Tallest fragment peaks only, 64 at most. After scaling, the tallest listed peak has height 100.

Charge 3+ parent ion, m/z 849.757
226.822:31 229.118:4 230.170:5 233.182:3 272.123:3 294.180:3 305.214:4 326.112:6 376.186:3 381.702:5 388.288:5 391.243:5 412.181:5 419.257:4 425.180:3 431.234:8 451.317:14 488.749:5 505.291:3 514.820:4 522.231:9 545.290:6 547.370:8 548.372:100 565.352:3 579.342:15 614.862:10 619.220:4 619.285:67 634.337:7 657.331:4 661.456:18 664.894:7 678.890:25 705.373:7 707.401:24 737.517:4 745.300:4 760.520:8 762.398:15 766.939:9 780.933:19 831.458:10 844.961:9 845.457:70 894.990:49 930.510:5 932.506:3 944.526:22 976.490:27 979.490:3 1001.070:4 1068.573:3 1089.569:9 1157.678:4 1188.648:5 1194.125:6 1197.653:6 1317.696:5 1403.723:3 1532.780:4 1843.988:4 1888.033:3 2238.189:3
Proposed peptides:
- (+304.21)-AEEAGVDLVEISPNAEPPVC(+47.98)R (prob. 0.90)
Chemical formula: C101[13C]7H176N26[15N]2O40S | Intensity explained: 24% | Backbone bonds with an ion: 12 of 20 | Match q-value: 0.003 | Measured neutral mass: 2546.249 Da | Order taken from the database: A1-E2, V6-D7, I11-E16, C20-R21
Identified fragments: int GVD 272.12, int PPV 294.18, cleaved tag 305.21, y2+ 326.11, int PNAE 412.18, y3+ 425.18, b2+ 505.29, y4+ 522.23, y5+ 619.29, b3+ 634.34, b4+ 705.37, b5+ 762.40, b7+ 976.49, b8+ 1089.57, b9+ 1188.65, b10+ 1317.70

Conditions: Digestion enzyme: trypsin. Run on Orbitrap Fusion Lumos.